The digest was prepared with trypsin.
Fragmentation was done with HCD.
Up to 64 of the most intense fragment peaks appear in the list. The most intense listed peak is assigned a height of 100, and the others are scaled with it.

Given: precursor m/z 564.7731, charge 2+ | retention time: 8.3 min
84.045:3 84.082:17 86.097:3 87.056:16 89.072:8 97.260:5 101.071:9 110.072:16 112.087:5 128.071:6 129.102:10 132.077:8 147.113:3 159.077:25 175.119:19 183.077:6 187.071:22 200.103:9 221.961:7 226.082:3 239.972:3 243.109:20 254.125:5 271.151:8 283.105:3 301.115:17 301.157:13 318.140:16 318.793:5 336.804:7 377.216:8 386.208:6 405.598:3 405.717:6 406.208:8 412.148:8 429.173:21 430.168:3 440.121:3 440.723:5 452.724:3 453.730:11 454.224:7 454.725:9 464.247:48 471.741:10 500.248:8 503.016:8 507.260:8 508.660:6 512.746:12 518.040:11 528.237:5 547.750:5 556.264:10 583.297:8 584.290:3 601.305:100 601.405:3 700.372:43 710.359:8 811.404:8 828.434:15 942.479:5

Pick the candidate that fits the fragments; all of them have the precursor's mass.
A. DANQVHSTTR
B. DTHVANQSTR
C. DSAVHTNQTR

Candidate A: DANQVHSTTR.

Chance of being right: 0.99
Annotation: y1 175.12 | y3 377.22 | y4 464.25 | y5 601.31 | y5²⁺ 301.16 | y6 700.37 | y7 828.43 | y8 942.48 | y8²⁺ 471.74 | y9²⁺ 507.26 | b2 187.07 | b3 301.12 | b4 429.17 | b5 528.24 | y5-H2O 583.30 | y7-NH3 811.40 | y7-H2O²⁺ 405.72 | y7-NH3²⁺ 406.21 | b3-H2O 283.11 | b4-NH3 412.15 | a2 159.08 | a5 500.25 | prec-NH3²⁺ 556.26 | int(NQ) 243.11 | immonium Q-NH3 84.05 | immonium N 87.06 | immonium Q 101.07 | immonium H 110.07 | immonium R-NH3 112.09